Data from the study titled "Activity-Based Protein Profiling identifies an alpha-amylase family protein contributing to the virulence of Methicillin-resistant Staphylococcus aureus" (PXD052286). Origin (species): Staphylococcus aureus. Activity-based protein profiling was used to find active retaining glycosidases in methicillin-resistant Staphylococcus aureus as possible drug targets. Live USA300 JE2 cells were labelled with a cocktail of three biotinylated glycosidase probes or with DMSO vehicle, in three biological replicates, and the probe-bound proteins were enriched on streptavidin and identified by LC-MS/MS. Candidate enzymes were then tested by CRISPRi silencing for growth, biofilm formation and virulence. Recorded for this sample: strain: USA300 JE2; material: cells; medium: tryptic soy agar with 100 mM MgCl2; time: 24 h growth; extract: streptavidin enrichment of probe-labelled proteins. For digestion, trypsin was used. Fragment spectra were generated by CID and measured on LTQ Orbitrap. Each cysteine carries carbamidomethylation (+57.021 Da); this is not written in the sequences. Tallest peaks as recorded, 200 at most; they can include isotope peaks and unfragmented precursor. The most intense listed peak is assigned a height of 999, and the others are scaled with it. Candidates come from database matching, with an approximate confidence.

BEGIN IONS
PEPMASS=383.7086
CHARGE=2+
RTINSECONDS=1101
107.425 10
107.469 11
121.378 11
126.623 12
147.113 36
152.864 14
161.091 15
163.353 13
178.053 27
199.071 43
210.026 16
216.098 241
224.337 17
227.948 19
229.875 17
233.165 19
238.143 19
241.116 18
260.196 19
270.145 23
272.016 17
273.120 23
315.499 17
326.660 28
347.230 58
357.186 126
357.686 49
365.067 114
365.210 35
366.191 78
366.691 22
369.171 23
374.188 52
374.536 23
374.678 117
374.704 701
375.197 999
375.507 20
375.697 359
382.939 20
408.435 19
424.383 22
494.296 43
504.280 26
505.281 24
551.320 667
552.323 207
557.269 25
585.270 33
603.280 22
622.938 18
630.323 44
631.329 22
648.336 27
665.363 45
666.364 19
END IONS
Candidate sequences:
1. TNGFSLK 99%
Chemical formula: C34H55N9O11
Calculated mass: 765.4021 Da
Share of listed intensity explained: 74%
Backbone bonds with an ion: 6 of 6
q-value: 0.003
Protein match: Poly(ribitol-phosphate) beta-N-acetylglucosaminyltransferase TarS (tarS, A0A0H3JPC6)
Protein positions: 260-266
Organism: Staphylococcus aureus
Measured neutral mass: 765.403 Da
Order not shown by the fragments: none
Peak annotations:
parent-NH3++	375.197
parent-H2O++	374.704
y5	551.320
parent-NH3++ M+1	375.697
b2	216.098
y5 M+1	552.323
y3	347.230
y6	665.363
y4	494.296
b2-NH3	199.071
y1	147.113
y6-NH3	648.336
b3	273.120
b6-NH3	603.280
y6 M+1	666.364
y2	260.196